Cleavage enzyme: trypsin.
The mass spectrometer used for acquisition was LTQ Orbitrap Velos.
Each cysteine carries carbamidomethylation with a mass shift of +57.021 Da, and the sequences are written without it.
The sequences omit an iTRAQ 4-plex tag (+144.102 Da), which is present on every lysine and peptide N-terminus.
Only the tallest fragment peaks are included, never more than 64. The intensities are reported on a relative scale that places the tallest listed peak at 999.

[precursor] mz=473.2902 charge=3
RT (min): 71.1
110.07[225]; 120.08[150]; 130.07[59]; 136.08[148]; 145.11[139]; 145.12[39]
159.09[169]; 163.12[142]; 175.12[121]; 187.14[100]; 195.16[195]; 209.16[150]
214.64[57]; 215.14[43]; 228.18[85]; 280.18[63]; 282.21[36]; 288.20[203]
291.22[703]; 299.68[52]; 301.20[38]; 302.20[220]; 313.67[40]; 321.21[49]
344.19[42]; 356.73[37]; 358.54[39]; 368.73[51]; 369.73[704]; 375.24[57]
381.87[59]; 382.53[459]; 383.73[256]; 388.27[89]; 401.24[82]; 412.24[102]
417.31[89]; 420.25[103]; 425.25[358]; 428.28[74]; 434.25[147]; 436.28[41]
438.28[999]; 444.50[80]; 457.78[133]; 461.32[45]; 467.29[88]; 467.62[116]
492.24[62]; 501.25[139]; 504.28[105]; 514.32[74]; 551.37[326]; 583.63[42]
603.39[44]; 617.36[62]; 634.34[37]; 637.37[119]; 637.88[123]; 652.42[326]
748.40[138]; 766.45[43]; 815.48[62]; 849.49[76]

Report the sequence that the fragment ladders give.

Neutral mass 1416.849 Da (precursor m/z 473.2902, 3+).

Starting from water plus a proton (19.018), the y series reads from the C-terminus:
y1 291.22: +272.20 = K(+144.10)
y2 438.28: +147.06 = F
y3 551.37: +113.09 = L/I
y4 652.42: +101.05 = T
y5 815.48: +163.06 = Y
Remaining mass between the last y ion and MH+: 602.38 = possibly K(+144.10) + W, after taking off the terminal +144.10

b ladder from the N-terminus, baseline proton = 1.007:
b1 417.31: +416.30 = K(+144.10) with the terminal +144.10
b2 603.39: +186.08 = W
b3 766.45: +163.06 = Y

The match is the peptide KWYTIFK. Its calculated mass is 1416.849 Da. The mass differences alone cannot distinguish L from I.

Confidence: 99%
Annotation: 291.22: y1 +K, 438.28: y2 +F, 551.37: y3 +I, 652.42: y4 +T, 815.48: y5 +Y, 417.31: b1 +K, 209.16: b1++, 603.39: b2 +W, 302.20: b2++, 766.45: b3 +Y, 383.73: b3++, 434.25: b4++ +T, 849.49: b4-H2O, 425.25: b4-H2O++, 467.29: precursor-H2O+++, 187.14: int TI-CO, 215.14: int TI, 120.08: F immonium, 136.08: Y immonium, 159.09: W immonium, 145.11: cleaved tag, 467.62: precursor-H2O+++ 13C